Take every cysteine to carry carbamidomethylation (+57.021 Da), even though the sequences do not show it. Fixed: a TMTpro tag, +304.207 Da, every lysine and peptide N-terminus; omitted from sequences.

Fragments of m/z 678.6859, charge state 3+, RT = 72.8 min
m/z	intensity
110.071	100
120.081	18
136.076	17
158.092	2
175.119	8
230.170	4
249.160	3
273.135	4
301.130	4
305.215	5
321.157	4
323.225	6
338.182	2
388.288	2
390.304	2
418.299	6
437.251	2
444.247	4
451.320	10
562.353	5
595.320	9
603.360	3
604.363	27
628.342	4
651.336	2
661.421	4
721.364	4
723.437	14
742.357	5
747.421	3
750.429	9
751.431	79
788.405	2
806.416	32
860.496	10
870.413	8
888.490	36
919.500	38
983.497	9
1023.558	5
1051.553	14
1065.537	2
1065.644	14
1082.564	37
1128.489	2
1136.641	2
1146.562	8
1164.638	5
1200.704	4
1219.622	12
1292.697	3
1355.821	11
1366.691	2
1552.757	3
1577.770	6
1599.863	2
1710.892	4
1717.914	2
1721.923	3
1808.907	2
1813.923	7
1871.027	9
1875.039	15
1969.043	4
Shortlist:
- IDAFHYIQM[+15.9949]GTVYR - high
Mods: oxidation on M9
Calculated monoisotopic mass: 2033.0365 Da
Error: -0.3 ppm
Explained intensity: 78%
Bonds covered: 11 of 13
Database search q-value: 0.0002
From protein: 5'-nucleotidase domain containing 3 (Nt5dc3, D3ZAI6)
Location: 160-173
Explained peaks: 110.071 (imm(H)), 120.081 (imm(F)), 136.076 (imm(Y)), 158.092 (y1-NH3), 175.119 (y1), 273.135 (internal-HY-CO), 301.130 (internal-HY), 305.215 (cleaved tag), 321.157 (y2-NH3), 338.182 (y2), 390.304 (a1), 418.299 (b1), 437.251 (y3), 595.320 (y5), 604.363 (b3), 723.437 (a4), 742.357 (y6), 751.431 (b4), 806.416 (y7-CH4SO), 860.496 (a5), 870.413 (y7), 888.490 (b5), 919.500 (y8-CH4SO), 983.497 (y8), 1023.558 (a6), 1051.553 (b6), 1082.564 (y9-CH4SO), 1136.641 (a7), 1146.562 (y9), 1164.638 (b7), 1219.622 (y10-CH4SO), 1292.697 (b8), 1366.691 (y11-CH4SO), 1552.757 (y13-CH4SO)

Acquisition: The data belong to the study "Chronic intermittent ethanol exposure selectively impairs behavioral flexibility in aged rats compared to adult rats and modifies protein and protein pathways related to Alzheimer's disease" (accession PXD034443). Sample: Rattus norvegicus. Sample conditions: material: hippocampus; time: young adult (8 weeks old at start); tmt mix: ethanol gavage and water gavage rats; fraction: 12. Digest: trypsin. Mass spectrometer: Q Exactive HF.